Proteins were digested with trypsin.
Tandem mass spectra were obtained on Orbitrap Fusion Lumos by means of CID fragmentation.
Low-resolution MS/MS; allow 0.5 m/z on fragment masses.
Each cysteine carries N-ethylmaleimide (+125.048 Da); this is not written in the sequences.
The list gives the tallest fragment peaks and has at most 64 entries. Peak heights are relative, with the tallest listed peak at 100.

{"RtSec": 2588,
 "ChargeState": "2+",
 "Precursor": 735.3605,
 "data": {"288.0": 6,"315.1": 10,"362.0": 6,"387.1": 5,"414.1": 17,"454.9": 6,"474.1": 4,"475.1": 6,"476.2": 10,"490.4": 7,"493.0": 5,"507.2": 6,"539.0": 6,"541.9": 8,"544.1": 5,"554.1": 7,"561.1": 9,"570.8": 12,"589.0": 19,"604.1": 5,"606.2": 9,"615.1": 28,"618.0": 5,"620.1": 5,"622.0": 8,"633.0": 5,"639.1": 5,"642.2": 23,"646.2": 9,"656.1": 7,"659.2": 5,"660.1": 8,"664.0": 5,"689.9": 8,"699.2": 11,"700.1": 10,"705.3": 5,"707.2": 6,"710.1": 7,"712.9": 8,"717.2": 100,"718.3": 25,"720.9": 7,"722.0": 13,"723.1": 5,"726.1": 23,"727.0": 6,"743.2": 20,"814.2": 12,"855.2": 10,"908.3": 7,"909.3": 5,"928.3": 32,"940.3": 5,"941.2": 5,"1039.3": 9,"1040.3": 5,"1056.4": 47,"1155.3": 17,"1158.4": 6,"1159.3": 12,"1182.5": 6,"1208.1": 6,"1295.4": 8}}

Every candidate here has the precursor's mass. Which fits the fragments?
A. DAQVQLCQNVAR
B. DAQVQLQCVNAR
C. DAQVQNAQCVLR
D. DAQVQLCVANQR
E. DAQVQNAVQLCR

Candidate C, DAQVQNAQCVLR.

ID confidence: 0.99
Ion assignments: 288.0: y2 +LR; 387.1: y3 +V; 615.1: y4 +C; 743.2: y5 +Q; 814.2: y6 +A; 928.3: y7 +N; 1056.4: y8 +Q; 1155.3: y9 +V; 642.2: y10 2+ +Q; 315.1: b3 +DAQ; 414.1: b4 +V; 656.1: b6 +QN; 855.2: b8 +AQ; 1182.5: b10 +CV; 1295.4: b11 +L; 1039.3: y8-NH3; 639.1: b6-NH3; 710.1: b7-NH3; 699.2: a7; 1040.3: y8-NH3 M+1